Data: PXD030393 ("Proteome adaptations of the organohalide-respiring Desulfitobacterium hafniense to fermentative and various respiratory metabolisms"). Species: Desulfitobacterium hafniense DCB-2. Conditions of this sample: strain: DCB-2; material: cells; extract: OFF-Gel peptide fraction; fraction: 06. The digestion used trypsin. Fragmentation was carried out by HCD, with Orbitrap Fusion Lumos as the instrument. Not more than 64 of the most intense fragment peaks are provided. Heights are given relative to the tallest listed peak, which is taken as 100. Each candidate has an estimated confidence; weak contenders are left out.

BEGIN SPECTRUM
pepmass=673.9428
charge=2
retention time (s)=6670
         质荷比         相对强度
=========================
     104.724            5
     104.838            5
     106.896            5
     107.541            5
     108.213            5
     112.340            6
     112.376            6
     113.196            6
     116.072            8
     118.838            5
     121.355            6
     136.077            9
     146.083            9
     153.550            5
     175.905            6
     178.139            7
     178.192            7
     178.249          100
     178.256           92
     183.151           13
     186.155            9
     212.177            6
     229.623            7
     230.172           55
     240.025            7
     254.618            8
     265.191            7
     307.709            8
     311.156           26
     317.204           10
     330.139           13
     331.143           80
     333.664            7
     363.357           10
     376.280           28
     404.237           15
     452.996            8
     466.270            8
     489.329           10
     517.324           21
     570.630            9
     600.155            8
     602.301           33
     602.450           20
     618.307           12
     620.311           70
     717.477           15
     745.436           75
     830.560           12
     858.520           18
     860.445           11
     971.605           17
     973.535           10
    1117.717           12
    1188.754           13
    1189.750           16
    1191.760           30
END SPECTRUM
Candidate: [TMT6plex]-SSLLDLIK[TMT6plex] [98%]
Mods: a TMT 6/10/11-plex tag on the N-terminus and a TMT 6/10/11-plex tag on K8; Molecular formula: C56[13C]8H113N11[15N]2O17; Calculated mass: 1345.8586 Da; Error: +9.2 ppm; Explained intensity: 29%; Bonds covered: 7 of 7; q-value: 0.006; From protein: Phage protein (Dhaf_1419, B8FNV0); Organism: Desulfitobacterium hafniense; Observed mass: 1345.871 Da; Order taken from the database: none
Fragment assignments: {"745.436": "b5", "230.172": "tag ion", "376.280": "y1", "517.324": "b3", "602.450": "y3", "858.520": "b6", "971.605": "b7", "404.237": "b2", "717.477": "y4", "830.560": "y5", "317.204": "b1", "489.329": "a3"}